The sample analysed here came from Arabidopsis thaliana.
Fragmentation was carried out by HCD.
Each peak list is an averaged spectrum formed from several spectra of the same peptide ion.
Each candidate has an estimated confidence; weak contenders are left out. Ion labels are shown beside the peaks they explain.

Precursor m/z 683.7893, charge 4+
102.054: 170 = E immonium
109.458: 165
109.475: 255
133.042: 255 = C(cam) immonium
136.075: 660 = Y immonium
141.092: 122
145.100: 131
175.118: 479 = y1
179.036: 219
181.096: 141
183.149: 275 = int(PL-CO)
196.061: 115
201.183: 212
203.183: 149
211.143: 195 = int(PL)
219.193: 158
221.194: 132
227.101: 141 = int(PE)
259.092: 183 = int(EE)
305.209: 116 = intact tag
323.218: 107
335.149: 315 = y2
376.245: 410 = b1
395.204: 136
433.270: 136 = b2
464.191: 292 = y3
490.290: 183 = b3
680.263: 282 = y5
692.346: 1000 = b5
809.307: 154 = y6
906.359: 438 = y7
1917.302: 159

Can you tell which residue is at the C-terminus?
That is arginine (R).

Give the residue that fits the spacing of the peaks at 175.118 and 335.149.
The separation is 160.031, consistent with cysteine (C) with carbamidomethylation at residue mass 160.031.

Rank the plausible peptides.
(itraq8)-AGGSDPLEEYC(cam)NDNPETDEC(cam)R (very strong, 99%)